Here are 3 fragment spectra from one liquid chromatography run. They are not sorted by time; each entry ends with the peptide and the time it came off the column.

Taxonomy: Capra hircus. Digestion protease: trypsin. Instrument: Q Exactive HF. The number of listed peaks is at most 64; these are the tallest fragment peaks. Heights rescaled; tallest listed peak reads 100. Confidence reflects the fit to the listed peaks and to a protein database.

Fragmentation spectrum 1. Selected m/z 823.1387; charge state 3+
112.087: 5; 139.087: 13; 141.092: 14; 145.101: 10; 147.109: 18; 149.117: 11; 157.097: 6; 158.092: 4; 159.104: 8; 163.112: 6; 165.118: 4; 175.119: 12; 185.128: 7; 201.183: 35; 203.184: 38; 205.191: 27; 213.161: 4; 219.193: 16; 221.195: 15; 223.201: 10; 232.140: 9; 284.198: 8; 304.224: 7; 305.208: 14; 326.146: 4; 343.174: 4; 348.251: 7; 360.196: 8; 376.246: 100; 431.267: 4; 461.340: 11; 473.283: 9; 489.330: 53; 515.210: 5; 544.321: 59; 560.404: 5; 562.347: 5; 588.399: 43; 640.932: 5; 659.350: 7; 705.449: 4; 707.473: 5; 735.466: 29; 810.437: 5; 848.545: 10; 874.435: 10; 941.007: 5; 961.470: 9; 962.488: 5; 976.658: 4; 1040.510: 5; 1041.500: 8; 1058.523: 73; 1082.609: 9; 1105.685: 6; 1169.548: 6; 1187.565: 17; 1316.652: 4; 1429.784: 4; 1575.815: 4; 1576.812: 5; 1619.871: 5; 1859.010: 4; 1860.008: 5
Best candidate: (itraq8)-AIVFIK(itraq8)EPSSQDALQGR - 99%
Peak identities:
- b1, 376.246
- y10, 1058.523
- y5, 544.321
- b2, 489.330
- b3, 588.399
- b4, 735.466
- y11, 1187.565
- y1, 175.119
- a2, 461.340
- b5, 848.545
- y8, 874.435
- y2, 232.140
- y9, 961.470
- y4, 473.283
- y10-NH3, 1041.500
- y3, 360.196
- a1, 348.251
- AL internal, 185.128
- y6, 659.350
- y11-H2O, 1169.548
- b6^2, 640.932
- PSSQD internal, 515.210
- y10-H2O, 1040.510
- a3, 560.404
- y12, 1619.871
- imm. R-NH3, 112.087
- a4, 707.473
- y12^2, 810.437
- K(itraq8)E internal, 562.347
- y3-NH3, 343.174
- y1-NH3, 158.092
- IV internal, 213.161
- b7^2, 705.449
Eluted at 43.2 min

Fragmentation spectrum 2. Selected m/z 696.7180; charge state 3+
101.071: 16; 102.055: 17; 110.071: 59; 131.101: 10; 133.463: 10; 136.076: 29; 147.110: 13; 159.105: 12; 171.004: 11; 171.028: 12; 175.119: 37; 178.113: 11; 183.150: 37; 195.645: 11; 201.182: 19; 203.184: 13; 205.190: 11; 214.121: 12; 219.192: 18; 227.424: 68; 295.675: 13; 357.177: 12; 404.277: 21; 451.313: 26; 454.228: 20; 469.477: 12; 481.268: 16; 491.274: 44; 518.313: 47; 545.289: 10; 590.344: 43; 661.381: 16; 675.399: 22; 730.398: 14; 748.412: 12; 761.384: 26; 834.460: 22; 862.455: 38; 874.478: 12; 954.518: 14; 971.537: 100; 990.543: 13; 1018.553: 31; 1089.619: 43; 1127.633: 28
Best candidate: (itraq8)-E(cam)VASNVGVPLQDLMVR - 90%
Peak identities:
- y8, 971.537
- y4, 518.313
- b1, 491.274
- b2, 590.344
- b5, 862.455
- y1, 175.119
- b7, 1018.553
- y10, 1127.633
- y6, 761.384
- a5, 834.460
- PLQD internal, 454.228
- b3, 661.381
- imm. Q, 101.071
- b4-H2O, 730.398
- y8-NH3, 954.518
- b4, 748.412
- LQD internal, 357.177
- y7, 874.478
Eluted at 52.8 min

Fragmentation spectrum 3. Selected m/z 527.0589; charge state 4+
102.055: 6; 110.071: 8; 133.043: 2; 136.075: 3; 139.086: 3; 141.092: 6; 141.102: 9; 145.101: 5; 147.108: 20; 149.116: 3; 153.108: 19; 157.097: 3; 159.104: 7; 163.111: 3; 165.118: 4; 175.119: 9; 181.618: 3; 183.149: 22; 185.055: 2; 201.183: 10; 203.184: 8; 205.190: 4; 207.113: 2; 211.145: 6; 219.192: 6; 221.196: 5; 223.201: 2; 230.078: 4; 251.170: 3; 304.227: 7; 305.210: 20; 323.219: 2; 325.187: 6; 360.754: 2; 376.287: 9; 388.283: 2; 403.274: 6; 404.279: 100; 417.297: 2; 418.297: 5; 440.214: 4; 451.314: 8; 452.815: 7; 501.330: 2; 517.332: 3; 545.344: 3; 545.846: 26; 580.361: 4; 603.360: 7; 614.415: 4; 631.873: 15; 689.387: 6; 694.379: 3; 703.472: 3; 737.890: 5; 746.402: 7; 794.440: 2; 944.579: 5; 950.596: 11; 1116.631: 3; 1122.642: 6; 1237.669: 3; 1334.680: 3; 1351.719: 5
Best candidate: (itraq8)-VPINDGN(deam)GEAILK(itraq8)R - 99%
Peak identities:
- b1, 404.279
- y7^2, 545.846
- PI-CO internal, 183.149
- cleaved tag, 305.210
- y9^2, 631.873
- a1, 376.287
- y1, 175.119
- y5^2, 452.815
- y11^2, 746.402
- y8^2, 603.360
- PIN internal, 325.187
- PI internal, 211.145
- imm. E, 102.055
- y10^2, 689.387
- y11-NH3^2, 737.890
- b3, 614.415
- PIND internal, 440.214
- ND internal, 230.078
- y6^2, 517.332
- y3-NH3, 703.472
- y3^2, 360.754
- y12-NH3^2, 794.440
- b2, 501.330
- y4^2, 417.297
Eluted at 37.8 min